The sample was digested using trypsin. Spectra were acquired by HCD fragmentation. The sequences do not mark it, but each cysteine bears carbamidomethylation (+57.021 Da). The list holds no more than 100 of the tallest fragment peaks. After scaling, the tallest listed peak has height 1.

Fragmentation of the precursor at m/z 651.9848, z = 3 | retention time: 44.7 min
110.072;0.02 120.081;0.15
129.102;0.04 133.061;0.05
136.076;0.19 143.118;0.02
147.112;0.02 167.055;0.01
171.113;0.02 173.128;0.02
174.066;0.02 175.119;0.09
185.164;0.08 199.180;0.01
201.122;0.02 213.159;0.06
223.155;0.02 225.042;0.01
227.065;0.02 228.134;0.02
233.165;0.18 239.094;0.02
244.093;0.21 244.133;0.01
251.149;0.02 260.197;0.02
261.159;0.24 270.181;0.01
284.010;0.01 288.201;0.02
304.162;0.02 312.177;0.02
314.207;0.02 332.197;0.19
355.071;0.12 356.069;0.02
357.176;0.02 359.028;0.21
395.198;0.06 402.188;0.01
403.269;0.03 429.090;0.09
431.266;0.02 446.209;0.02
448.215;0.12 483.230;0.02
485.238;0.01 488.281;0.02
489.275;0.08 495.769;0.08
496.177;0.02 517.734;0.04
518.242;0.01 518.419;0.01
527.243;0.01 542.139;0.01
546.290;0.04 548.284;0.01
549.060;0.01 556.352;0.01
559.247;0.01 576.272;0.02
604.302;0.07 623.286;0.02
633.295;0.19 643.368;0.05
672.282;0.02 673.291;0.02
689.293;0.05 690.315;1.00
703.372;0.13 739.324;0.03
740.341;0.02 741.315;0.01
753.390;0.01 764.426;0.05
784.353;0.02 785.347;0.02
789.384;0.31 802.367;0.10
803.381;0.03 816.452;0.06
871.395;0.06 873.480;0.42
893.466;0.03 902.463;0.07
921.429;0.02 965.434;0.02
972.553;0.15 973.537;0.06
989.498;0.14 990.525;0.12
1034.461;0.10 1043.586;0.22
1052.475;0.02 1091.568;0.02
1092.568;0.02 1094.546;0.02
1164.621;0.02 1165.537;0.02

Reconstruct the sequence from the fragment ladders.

The precursor is at m/z 651.9848, its charge is 3+, and its neutral mass is 1952.933 Da.

y series, read from the C-terminus, starting from water plus a proton (19.018):
y1 175.119: +156.101 = R
y2 304.162: +129.043 = E
y4 448.215: +144.053 = a gap (could be G + S, in either order)
y5 576.272: +128.057 = Q
y6 633.295: +57.023 = G
y7 690.315: +57.020 = G
y8 789.384: +99.069 = V
y9 902.463: +113.079 = L/I
y10 989.498: +87.035 = S
Beyond the last y ion, up to the whole peptide (MH+): 964.44 = a gap (residues unknown)

The b ladder begins at 1.007 (a proton) and is read from the N-terminus:
b2 244.093: +243.086 = a gap (could be D + Q, or E + N, or G + W, in either order)
b3 357.176: +113.083 = L/I
b4 485.238: +128.062 = Q
b6 689.293: +204.055 = a gap (could be G + M(+15.99), in either order)
b7 802.367: +113.074 = L/I
b8 965.434: +163.067 = Y
b9 1052.475: +87.041 = S

Partial sequence: <243.086>LQ<204.055>LYSLVGGQ<144.053>ER. L stands for leucine or isoleucine, which have the same mass.

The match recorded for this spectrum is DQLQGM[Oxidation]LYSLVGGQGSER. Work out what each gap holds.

DQ accounts for the 243.086 gap (calc. 243.086).
GM[Oxidation] accounts for the 204.055 gap (calc. 204.057).
GS accounts for the 144.053 gap (calc. 144.053).
Total: 1952.926 Da calculated, 1952.933 Da from the precursor.

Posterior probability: 0.99
Fragment matches: 136.076 (imm Y) | 173.128 (int SL-CO) | 175.119 (y1+) | 185.164 (int LV-CO) | 201.122 (int SL) | 213.159 (int LV) | 227.065 (b2-NH3+) | 244.093 (b2+) | 270.181 (int LVG) | 304.162 (y2+) | 357.176 (b3+) | 395.198 (y8++) | 446.209 (int LQGM[Oxidation]) | 448.215 (y4+) | 485.238 (b4+) | 559.247 (y5-NH3+) | 576.272 (y5+) | 633.295 (y6+) | 673.291 (y7-NH3+) | 689.293 (b6+) | 690.315 (y7+) | 785.347 (b7-NH3+) | 789.384 (y8+) | 802.367 (b7+) | 902.463 (y9+) | 965.434 (b8+) | 989.498 (y10+) | 1034.461 (b9-H2O+) | 1052.475 (b9+)